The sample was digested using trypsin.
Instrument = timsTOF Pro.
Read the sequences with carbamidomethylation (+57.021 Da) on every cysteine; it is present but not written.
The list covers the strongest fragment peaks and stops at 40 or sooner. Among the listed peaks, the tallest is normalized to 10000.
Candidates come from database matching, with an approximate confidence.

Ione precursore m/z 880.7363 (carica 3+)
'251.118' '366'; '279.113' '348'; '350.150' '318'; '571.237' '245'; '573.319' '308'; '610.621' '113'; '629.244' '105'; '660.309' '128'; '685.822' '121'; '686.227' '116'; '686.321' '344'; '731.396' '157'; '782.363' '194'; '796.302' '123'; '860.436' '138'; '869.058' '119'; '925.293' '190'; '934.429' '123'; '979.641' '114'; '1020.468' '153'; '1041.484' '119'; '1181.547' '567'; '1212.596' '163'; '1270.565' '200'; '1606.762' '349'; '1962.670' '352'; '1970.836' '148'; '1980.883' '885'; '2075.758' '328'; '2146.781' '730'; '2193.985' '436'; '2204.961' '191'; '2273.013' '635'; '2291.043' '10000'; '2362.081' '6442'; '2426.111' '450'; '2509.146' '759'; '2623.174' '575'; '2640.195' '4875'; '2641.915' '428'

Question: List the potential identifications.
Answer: MFAPNVDQMHVVNHCEGTPTVEK - 99%

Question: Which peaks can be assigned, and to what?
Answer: {"2291.043": "y20", "2362.081": "y21", "2640.195": "precursor", "1980.883": "y17", "2509.146": "y22", "2273.013": "y20-H2O", "1181.547": "y21^2", "2193.985": "y19", "251.118": "a2", "1606.762": "y14", "279.113": "b2", "350.150": "b3", "573.319": "y5", "1270.565": "b11", "731.396": "y7", "1020.468": "y9", "860.436": "y8", "660.309": "b6", "685.822": "y12^2"}

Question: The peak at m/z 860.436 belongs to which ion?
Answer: For m/z 860.436, the assignment is y8: the last 8 residues (EGTPTVEK), charge 1+.

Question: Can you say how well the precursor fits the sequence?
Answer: The mass error is -2.3 ppm, as the calculated m/z is 880.7383.